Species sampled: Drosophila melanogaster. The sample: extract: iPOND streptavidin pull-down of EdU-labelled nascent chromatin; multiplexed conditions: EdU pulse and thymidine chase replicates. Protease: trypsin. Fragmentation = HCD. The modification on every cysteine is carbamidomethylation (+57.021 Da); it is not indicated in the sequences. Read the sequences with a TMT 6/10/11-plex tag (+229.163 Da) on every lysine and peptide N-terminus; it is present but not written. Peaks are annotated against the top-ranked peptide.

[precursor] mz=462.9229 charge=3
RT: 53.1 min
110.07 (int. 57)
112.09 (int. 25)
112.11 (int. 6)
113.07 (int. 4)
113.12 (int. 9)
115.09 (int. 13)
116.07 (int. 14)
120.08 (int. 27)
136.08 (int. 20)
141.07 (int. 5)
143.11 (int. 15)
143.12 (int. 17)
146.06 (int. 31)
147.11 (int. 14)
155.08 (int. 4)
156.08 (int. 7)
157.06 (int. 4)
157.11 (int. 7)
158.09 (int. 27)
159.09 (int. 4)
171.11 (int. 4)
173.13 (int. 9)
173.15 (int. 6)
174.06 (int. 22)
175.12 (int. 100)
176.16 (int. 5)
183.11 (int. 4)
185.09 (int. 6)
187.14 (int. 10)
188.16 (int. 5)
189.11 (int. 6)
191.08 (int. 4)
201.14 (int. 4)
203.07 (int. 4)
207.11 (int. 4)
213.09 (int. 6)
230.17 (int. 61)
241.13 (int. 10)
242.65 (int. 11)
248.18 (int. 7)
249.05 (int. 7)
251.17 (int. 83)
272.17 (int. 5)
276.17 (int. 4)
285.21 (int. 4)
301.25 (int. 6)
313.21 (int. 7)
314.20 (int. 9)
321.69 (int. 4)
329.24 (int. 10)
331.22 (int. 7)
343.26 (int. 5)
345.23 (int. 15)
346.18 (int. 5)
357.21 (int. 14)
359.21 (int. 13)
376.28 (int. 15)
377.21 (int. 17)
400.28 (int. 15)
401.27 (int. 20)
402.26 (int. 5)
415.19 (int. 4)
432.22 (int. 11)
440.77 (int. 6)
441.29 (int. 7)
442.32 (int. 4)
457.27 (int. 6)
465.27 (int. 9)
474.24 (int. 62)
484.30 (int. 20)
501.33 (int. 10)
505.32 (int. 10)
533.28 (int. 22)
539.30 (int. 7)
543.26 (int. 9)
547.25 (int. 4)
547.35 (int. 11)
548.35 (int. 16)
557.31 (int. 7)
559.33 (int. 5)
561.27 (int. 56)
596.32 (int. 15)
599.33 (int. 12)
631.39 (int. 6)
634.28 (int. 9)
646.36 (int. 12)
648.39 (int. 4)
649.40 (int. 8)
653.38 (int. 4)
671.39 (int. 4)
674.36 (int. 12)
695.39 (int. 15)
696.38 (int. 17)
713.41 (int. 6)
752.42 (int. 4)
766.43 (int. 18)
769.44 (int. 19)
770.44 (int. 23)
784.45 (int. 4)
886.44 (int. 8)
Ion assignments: 175.12 is y1; 331.22 is y2; 501.33 is y4; 251.17 is y4^2; 713.41 is y6; 357.21 is y6^2; 276.17 is y7^3; 457.27 is y8^2; 359.21 is b1; 474.24 is b2; 561.27 is b3; 674.36 is b4; 886.44 is b6; 157.11 is y1-H2O; 158.09 is y1-NH3; 313.21 is y2-H2O; 314.20 is y2-NH3; 484.30 is y4-NH3; 242.65 is y4-NH3^2; 599.33 is y5-NH3; 695.39 is y6-H2O; 696.38 is y6-NH3; 543.26 is b3-H2O; 533.28 is a3; 646.36 is a4; 539.30 is internal-PDGLR; 112.09 is imm. R-NH3; 230.17 is intact tag
Candidate: EDSLPDGLRR - high, 99%
Modified residues: only the fixed ones | Formula: C55[13C]4H100N17[15N]O20 | Calculated monoisotopic mass: 1385.7466 Da | Error: +0.2 ppm | Share of listed intensity explained: 47% | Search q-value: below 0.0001 | Measured neutral mass: 1385.747 Da